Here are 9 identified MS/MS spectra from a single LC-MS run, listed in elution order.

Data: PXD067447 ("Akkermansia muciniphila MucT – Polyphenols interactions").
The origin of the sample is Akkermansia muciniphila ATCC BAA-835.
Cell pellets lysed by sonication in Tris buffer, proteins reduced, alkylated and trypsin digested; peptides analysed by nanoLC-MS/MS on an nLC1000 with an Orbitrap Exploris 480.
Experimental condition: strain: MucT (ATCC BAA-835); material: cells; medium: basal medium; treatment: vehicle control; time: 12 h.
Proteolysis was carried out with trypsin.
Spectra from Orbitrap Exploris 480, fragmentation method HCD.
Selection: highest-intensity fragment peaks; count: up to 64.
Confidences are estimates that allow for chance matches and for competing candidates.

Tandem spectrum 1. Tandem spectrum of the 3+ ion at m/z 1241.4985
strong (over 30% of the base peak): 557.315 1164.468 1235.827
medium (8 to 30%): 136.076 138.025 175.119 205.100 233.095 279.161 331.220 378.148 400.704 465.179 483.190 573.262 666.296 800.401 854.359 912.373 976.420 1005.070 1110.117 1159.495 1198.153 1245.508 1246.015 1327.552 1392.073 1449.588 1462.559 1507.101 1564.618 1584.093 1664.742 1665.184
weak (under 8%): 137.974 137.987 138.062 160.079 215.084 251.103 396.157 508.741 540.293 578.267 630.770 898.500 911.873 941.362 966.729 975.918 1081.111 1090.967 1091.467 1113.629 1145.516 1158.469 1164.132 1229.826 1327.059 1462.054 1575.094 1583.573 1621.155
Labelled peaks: y4+ = 557.315, precursor-NH3+++ = 1235.827, y7++ = 400.704, y7+ = 800.401, y10++ = 573.262, y20++ = 1159.495, y15++ = 854.359, imm(Y) = 136.076, y1+ = 175.119, y23++ 13C = 1327.552, y22++ 13C = 1246.015, b2+ = 233.095, y4++ = 279.161, y2+ = 331.220, b3-H2O+ = 378.148, b25++ 13C = 1462.559, b4-H2O+ = 465.179, a2+ = 205.100, b4+ = 483.190, y16++ 13C = 912.373, y17++ 13C = 976.420, y12++ = 666.296, y22++ = 1245.508, b2-H2O+ = 215.084, y19++ 13C = 1091.467, y16++ = 911.873, y9++ = 508.741, y4-NH3+ = 540.293, y23++ = 1327.059, y17++ = 975.918, b5-H2O+ = 578.267, y10+ = 1145.516, y30+++ = 1164.132, y11++ = 630.770, b28++ = 1583.573, b3+ = 396.157, b8+ = 941.362, y19++ = 1090.967, b25++ = 1462.054, internal YS = 251.103
Proposed peptides:
* MTYSLDDDEYGDHTEKDMNMADETDGADPERR (almost certain)
Error: +0.3 ppm
Protein: RNA polymerase, sigma-24 subunit, ECF subfamily (Amuc_0459, B2UNI5)
Taxon: Akkermansia muciniphila

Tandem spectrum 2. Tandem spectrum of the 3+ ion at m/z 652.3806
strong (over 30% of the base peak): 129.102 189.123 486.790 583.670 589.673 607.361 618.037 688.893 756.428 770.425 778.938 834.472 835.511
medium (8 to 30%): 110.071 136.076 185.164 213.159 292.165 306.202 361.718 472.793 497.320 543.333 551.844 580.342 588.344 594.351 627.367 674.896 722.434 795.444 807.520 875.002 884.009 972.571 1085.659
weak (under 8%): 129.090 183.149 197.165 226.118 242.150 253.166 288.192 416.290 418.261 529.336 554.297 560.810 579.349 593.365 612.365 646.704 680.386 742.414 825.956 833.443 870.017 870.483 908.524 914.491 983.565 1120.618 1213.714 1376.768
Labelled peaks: b11++ = 688.893, b10++ = 607.361, b12++ = 770.425, b13++ = 834.472, b7+ = 835.511, b8++ = 486.790, y2+ = 189.123, b9++ = 543.333, imm(H) = 110.071, b14++ = 884.009, b14-H2O++ = 875.002, b6+ = 722.434, b4+ = 497.320, imm(Y) = 136.076, a7+ = 807.520, internal VL = 213.159, internal VL-CO = 185.164, b8+ = 972.571, b9+ = 1085.659, b6++ = 361.718, internal YK = 292.165, precursor-NH3+++ = 646.704, y9++ = 560.810, y8+ = 983.565, y5+ = 579.349, b11-NH3++ = 680.386, y4+ = 416.290, internal QI = 242.150, b11+ = 1376.768, b7++ = 418.261, b10+ = 1213.714, y3+ = 288.192, b2-NH3+ = 253.166, y9+ = 1120.618, b13-NH3++ = 825.956, internal YYKV = 554.297, y6+ = 742.414, internal PQ = 226.118
Proposed peptides:
* LRLNPQIHLQYYKVLG (almost certain)
Error: +2.4 ppm
Protein: Small ribosomal subunit protein bS6 (rpsF, B2UL25)
Taxon: Akkermansia muciniphila

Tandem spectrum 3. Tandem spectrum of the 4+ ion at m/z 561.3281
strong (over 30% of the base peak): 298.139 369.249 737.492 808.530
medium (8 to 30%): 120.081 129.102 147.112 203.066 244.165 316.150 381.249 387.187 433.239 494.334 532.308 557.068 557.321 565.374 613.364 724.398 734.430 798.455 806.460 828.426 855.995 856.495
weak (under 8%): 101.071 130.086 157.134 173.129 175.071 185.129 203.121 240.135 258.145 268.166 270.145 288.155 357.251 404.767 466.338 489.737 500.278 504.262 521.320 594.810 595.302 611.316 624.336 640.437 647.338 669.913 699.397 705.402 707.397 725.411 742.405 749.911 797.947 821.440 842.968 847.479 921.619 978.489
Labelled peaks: internal LVVG = 369.249, y1-H2O+ = 129.102, precursor-NH3++++ 13C = 557.321, precursor-NH3++++ = 557.068, y13++ = 734.430, y11++ = 613.364, y5+ = 532.308, b3+ = 387.187, b13++ = 806.460, y4+ = 433.239, b13-NH3++ 13C = 798.455, b14++ 13C = 856.495, imm(F) = 120.081, b14++ = 855.995, y1+ = 147.112, b12++ = 749.911, y12++ = 669.913, b13-NH3++ = 797.947, b4+ = 500.278, b14-NH3++ = 847.479, imm(Q) = 101.071, y1-NH3+ = 130.086, b2+ = 258.145, b18+++ = 699.397, y18+++ = 705.402, b5+ = 647.338, b2-H2O+ = 240.135
Proposed peptides:
* KEELFKELPRLDLVVGTQK (almost certain)
Error: +4.5 ppm
Protein: tRNA-2-methylthio-N(6)-dimethylallyladenosine synthase (miaB, B2UQE7)
Taxon: Akkermansia muciniphila

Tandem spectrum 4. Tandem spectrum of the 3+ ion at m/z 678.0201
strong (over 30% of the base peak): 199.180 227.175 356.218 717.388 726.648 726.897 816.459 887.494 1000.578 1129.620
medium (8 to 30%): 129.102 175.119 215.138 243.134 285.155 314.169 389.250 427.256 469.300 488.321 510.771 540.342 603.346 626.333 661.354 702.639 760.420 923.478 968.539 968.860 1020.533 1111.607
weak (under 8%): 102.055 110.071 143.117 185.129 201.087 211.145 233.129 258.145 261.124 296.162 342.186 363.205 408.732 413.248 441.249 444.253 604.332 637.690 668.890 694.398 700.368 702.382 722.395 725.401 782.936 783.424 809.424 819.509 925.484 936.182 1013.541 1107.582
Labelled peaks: y7+ = 661.354, y10+ = 1020.533, b6+ = 626.333, y8+ = 760.420, y10++ = 510.771, b3+ = 285.155, y9+ = 923.478, y1-H2O+ = 129.102, b7+ = 725.401, y11+ = 1107.582, y6+ = 604.332, imm(E) = 102.055, b9+ = 925.484
Proposed peptides:
* QGVPLMVAESPYVGTGIEGK (highly likely)
Error: +1.9 ppm
Protein: DNA-directed RNA polymerase subunit beta (rpoB, B2UQY2)
Taxon: Akkermansia muciniphila
Likely co-fragmented peptide: LIELAVNDVTLR, charge 2, m/z 678.40; its peaks: y1+ = 175.119, b2+ = 227.175, b3+ = 356.218, y3+ = 389.250, b4+ = 469.300, y4+ = 488.321, b5+ = 540.342, y5+ = 603.346, y6+ = 717.388, y7+ = 816.459, y8+ = 887.494, y9+ = 1000.578, y10+ = 1129.620

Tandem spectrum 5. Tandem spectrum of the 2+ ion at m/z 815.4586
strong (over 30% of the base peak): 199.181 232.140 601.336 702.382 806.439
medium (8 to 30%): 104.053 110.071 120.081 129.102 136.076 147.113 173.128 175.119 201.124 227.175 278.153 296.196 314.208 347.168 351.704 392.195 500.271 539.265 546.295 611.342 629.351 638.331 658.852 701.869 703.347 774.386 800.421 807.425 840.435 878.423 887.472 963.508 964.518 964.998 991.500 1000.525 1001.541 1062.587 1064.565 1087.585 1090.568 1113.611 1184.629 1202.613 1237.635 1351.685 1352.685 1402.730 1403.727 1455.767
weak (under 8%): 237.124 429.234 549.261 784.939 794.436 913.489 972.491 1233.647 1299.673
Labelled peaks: y11++ = 601.336, precursor-H2O++ = 806.439, y9-NH3+ = 1000.525, y1+ = 175.119, b3+ = 314.208, a2+ = 173.128, b2+ = 201.124, b5+ = 500.271, y11-NH3+ = 1184.629, b14+ = 1455.767, y5+ = 546.295, b3-H2O+ = 296.196, y12++ = 658.852, y10-NH3+ = 1113.611, y8-NH3+ = 913.489, y12-NH3+ = 1299.673, b4+ = 429.234
Proposed peptides:
* SLLDALSLDRVSNAR (highly likely)
Error: +11.1 ppm
Protein: Haloacid dehalogenase-like hydrolase (Amuc_0680, B2UPY2)
Taxon: Akkermansia muciniphila
Likely co-fragmented peptide: MRNYEALIVFNMK, charge 2, m/z 814.92; its peaks: y1+ = 147.113, y2+ = 278.153, y3+ = 392.195, y4+ = 539.265, y5+ = 638.331, b7+ = 878.423, b8+ = 991.500, b9+ = 1090.568, b10+ = 1237.635, b11+ = 1351.685

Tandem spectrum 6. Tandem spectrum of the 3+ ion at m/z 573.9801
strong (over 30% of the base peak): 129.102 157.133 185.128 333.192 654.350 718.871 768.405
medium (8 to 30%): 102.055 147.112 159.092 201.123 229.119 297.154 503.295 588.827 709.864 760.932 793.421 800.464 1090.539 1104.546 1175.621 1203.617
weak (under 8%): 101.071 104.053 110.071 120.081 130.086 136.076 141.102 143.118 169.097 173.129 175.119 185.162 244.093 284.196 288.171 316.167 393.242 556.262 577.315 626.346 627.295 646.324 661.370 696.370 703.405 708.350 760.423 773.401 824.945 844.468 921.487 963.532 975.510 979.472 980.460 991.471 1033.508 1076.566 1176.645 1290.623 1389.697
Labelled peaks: y13++ = 768.405, a2+ = 157.133, y12++ = 718.871, y11++ = 654.350, b2+ = 185.128, y1-H2O+ = 129.102, y2+ = 333.192, imm(W) = 159.092, y10++ = 588.827, b10+ = 1104.546, y1+ = 147.112, y12-H2O++ = 709.864, internal SL = 201.123, imm(E) = 102.055, internal VE = 229.119, y7+ = 800.464, y4+ = 503.295, y1-NH3+ = 130.086, y10+ = 1176.645, b3+ = 284.196, imm(Y) = 136.076, y2-NH3+ = 316.167, internal SL-CO = 173.129, y14++ = 824.945, imm(M) = 104.053, y6+ = 703.405, y8+ = 963.532
Proposed peptides:
* ALVEMGRYPSLGLWK (almost certain)
Error: +0.4 ppm
Protein: ABC transporter related (Amuc_0055, B2ULB2)
Taxon: Akkermansia muciniphila

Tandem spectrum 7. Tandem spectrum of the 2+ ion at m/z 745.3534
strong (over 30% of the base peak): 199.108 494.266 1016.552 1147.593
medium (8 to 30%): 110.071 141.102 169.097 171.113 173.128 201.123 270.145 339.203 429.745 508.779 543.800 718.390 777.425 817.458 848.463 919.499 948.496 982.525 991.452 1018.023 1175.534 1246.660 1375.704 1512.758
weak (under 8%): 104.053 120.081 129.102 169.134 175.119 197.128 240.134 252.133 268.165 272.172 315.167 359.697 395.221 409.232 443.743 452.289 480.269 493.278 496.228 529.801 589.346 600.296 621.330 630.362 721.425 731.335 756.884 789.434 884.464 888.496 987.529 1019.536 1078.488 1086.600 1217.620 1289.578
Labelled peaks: y9+ = 1175.534, y7+ = 991.452, a2+ = 173.128, b2+ = 201.123, y7++ = 496.228, y1+ = 175.119, y8+ = 1078.488, y10+ = 1289.578, imm(F) = 120.081, imm(M) = 104.053, y5+ = 731.335, y4+ = 600.296, b3+ = 315.167
Proposed peptides:
* SINPSPYMFFMR (highly likely)
Error: +1.9 ppm
Protein: Anthranilate synthase (Amuc_1531, B2ULG5)
Taxon: Akkermansia muciniphila
Likely co-fragmented peptide: TPAPVAALHEVMPAAFNELVR, charge 3, m/z 745.06; its peaks: b2+ = 199.108, b3+ = 270.145, b8+ = 721.425, y6+ = 777.425, y7+ = 848.463, y8+ = 919.499, b10+ = 987.529, y9+ = 1016.552, b11+ = 1086.600, y10+ = 1147.593, y11+ = 1246.660, y12+ = 1375.704, y13+ = 1512.758

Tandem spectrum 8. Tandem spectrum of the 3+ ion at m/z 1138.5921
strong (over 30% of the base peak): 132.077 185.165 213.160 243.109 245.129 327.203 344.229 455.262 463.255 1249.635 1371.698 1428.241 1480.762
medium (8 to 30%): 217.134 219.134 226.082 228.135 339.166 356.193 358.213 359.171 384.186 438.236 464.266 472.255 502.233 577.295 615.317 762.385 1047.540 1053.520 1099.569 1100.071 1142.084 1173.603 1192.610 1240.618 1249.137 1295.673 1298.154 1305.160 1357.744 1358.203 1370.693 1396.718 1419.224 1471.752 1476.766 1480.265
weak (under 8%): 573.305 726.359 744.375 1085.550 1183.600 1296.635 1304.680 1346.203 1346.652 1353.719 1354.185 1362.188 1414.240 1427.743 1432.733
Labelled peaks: b2+ = 213.160, a2+ = 185.165, b4+ = 455.262, b3+ = 327.203, y4+ = 463.255, internal IFP = 358.213, internal LNQ = 356.193, internal PATTMI = 615.317, y27++ = 1480.265, internal PATTM = 502.233, y20++ 13C = 1100.071, b4-NH3+ = 438.236, y5+ = 577.295, b26++ = 1419.224, internal NPF = 359.171, y2+ = 219.134, y12-NH3+ = 1357.744, internal NPFI = 472.255, b12-H2O+ = 1295.673, y20++ = 1099.569
Proposed peptides:
* VLNQPATTMIFPGHGPYTNVKNELLTNPFIS (highly likely)
Error: +1.6 ppm
Protein: Beta-lactamase domain protein (Amuc_2026, B2UP65)
Taxon: Akkermansia muciniphila

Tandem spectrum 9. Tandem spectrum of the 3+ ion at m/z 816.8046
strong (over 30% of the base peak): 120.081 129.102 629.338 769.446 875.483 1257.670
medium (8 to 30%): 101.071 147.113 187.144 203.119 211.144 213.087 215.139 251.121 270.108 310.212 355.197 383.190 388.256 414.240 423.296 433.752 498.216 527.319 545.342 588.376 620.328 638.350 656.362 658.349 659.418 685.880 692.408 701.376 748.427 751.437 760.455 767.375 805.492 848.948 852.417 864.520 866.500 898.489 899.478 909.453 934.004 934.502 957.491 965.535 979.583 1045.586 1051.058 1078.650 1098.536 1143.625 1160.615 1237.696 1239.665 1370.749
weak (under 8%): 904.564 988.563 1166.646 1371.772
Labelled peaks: y12+ = 1257.670, y12++ = 629.338, b7+ = 769.446, y1-H2O+ = 129.102, y8+ = 875.483, b9+ = 979.583, b6+ = 656.362, y10+ = 1045.586, y13++ = 685.880, b10+ = 1078.650, a2+ = 187.144, y11+ = 1160.615, internal PLV = 310.212, y7+ = 760.455, b7-H2O+ = 751.437, internal PDG = 270.108, b8+ = 866.500, imm(Q) = 101.071, internal PD = 213.087, y1+ = 147.113, y3+ = 388.256, y13+ = 1370.749, b2+ = 215.139, b4+ = 414.240, internal LP = 211.144, b6-H2O+ = 638.350, b5+ = 527.319, y5+ = 588.376, internal PDGID = 498.216, y12-H2O+ = 1239.665, y12-H2O++ = 620.328, internal LPLV = 423.296, internal LPDG = 383.190, y9+ = 988.563
Proposed peptides:
* TLQALELPLVLPDGIDTATVLQK (almost certain)
Error: +1.3 ppm
Protein: 3-dehydroquinate synthase (aroB, B2URF8)
Taxon: Akkermansia muciniphila